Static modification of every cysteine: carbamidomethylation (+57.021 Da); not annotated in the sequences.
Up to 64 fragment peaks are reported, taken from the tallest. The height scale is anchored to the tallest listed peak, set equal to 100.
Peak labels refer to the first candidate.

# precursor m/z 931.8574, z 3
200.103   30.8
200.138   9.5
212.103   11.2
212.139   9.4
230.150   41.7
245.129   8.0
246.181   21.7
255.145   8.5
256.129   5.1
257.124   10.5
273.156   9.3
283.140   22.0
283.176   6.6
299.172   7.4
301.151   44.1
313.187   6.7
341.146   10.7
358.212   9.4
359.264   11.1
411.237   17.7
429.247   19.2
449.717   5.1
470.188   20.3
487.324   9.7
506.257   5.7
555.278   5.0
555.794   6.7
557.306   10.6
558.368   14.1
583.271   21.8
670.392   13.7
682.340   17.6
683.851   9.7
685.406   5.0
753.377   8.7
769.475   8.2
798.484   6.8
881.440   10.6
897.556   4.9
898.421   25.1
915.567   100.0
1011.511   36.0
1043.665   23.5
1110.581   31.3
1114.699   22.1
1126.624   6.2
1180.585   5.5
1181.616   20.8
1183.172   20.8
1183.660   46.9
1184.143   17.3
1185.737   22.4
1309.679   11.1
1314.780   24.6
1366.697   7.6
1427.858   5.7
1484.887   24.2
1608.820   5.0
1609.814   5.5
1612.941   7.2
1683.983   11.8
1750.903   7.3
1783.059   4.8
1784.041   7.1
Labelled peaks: 246.181 y2 | 359.264 y3 | 487.324 y4 | 915.567 y8 | 1043.665 y9 | 1114.699 y10 | 1185.737 y11 | 1314.780 y12 | 1427.858 y13 | 1484.887 y14 | 1612.941 y15 | 1683.983 y16 | 1783.059 y17 | 1183.172 y22++ | 200.103 b3 | 301.151 b4 | 429.247 b5 | 898.421 b9 | 449.717 b9++ | 1011.511 b10 | 506.257 b10++ | 1110.581 b11 | 555.794 b11++ | 1181.616 b12 | 1309.679 b13 | 1366.697 b14 | 683.851 b14++ | 1608.820 b16 | 1750.903 b18 | 283.140 b4-H2O | 411.237 b5-H2O | 273.156 a4 | 200.138 int AK | 212.103 int PN | 212.139 int TK-H2O | 230.150 int TK | 245.129 int PF | 257.124 int AQG | 299.172 int VAQ | 313.187 int IAQ | 341.146 int PNE | 358.212 int PFI | 470.188 int PNEE | 557.306 int PFIAQ | 583.271 int PNEEI | 670.392 int PFIAQL | 682.340 int PNEEIV | 1609.814 b16 isotope
Interpretation: AGATKPNEEIVAQGLEAAKPFIAQLVK (prob. 0.99)
Formula: C126H209N33O38
Monoisotopic mass: 2792.5436 Da
Precursor error: +2.4 ppm
Explained intensity: 83%
Neutral mass: 2792.550 Da
Order not shown by the fragments: A1-A3, P6-E9, P20-A23, V26-K27

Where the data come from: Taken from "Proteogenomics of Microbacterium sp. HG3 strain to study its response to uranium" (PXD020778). The sample under study is from Microbacterium sp. The protease here was trypsin. Acquired on Q Exactive HF.